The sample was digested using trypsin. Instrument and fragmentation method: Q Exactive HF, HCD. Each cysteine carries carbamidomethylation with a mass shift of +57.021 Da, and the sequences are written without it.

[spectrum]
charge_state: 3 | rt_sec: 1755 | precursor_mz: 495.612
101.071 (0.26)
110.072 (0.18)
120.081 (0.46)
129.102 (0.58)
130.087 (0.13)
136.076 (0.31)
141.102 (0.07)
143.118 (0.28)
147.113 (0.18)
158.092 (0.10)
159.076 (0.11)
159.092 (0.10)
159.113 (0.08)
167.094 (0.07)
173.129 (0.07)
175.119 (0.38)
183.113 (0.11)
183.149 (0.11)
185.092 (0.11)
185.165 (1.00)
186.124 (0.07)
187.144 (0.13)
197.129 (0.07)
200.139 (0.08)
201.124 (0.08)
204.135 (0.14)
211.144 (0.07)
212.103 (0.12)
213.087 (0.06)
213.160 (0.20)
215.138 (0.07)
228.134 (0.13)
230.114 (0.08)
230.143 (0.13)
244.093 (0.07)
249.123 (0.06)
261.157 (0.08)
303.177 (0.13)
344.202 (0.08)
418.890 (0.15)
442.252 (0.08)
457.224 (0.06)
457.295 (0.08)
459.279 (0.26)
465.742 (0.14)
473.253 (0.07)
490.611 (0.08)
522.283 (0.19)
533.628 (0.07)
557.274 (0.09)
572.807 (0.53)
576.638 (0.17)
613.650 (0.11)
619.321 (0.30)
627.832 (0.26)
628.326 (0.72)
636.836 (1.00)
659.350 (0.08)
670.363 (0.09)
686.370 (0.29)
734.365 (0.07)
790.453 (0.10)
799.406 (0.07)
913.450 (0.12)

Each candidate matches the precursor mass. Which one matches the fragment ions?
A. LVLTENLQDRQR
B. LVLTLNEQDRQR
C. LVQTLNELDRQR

C: LVQTLNELDRQR. b and y ions with a match: 7 for A, 7 for B and 11 for C.

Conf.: very strong
Matched peaks:
y10(2+): 636.836
a2: 185.165
y10-17(2+): 628.326
y9(2+): 572.807
y1: 175.119
y11(2+): 686.370
y10-18(2+): 627.832
y3: 459.279
Imm-Q: 101.071
b2: 213.160
y8(2+): 522.283
y7(2+): 465.742
y2: 303.177
internal TL-28: 187.144
y3(2+): 230.143
internal VQ: 228.134
internal QT-18: 212.103
y7-17: 913.450
y1-17: 158.092
y5-17: 670.363
y4-17: 557.274
internal VQ-28: 200.139
y5(2+): 344.202
y3-17: 442.252
internal QT: 230.114
internal TL: 215.138
internal NE: 244.093
internal TL-18: 197.129
y6-17: 799.406
y7-17(2+): 457.224